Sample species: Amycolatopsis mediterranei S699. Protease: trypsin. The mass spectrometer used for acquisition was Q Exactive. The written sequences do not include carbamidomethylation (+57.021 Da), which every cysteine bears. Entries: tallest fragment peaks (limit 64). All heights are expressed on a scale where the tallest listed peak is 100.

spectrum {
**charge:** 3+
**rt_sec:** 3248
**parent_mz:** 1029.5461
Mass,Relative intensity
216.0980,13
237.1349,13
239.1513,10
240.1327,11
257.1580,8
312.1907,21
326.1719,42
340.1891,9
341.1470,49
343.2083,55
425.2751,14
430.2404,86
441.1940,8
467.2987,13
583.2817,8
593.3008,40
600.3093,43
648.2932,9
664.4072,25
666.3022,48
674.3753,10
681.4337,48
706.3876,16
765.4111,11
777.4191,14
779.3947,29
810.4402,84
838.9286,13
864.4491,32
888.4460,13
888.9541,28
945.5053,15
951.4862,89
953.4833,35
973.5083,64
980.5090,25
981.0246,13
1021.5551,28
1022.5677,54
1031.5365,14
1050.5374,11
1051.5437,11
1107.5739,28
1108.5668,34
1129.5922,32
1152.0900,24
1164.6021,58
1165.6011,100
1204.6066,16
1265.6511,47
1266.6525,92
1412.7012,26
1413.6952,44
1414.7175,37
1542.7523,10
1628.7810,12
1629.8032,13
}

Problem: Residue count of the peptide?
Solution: The peptide is 30 residues long.

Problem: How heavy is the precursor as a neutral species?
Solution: M = (m/z − 1.00728) × 3 = 3085.616 Da.

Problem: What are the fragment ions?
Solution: y3 +PAR 343.2083, y4 +S 430.2404, y5 +Y 593.3008, y6 +L 706.3876, y7 +A 777.4191, y8 +S 864.4491, y9 +S 951.4862, y10 +V 1050.5374, y11 +G 1107.5739, y12 +G 1164.6021, y13 +T 1265.6511, y14 +F 1412.7012, b2 +KQ 257.1580, b4 +PI 467.2987, b6 +TL 681.4337, b10 1021.5551, b2-H2O 239.1513, b2-NH3 240.1327, b6-NH3 664.4072, b15-NH3^2+ 765.4111, b18-NH3^2+ 953.4833, TGG internal 216.0980, PIT internal 312.1907, DPL internal 326.1719, PGAD internal 341.1470, PITL internal 425.2751, DPLD internal 441.1940, y10 iso1 1051.5437, y14 iso1 1413.6952

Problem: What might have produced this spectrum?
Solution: KQPITLPGADPLDISQFTGGVSSALYSPAR, probability 99%

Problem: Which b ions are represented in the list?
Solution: b2, b4, b6 and b10.

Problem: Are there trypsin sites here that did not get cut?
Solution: 1 found, after K1.

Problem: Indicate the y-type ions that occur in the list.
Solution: y3, y4, y5, y6, y7, y8, y9, y10, y11, y12, y13 and y14.

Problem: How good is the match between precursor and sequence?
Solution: The calculated m/z is 1029.5434, so the error is +2.6 ppm.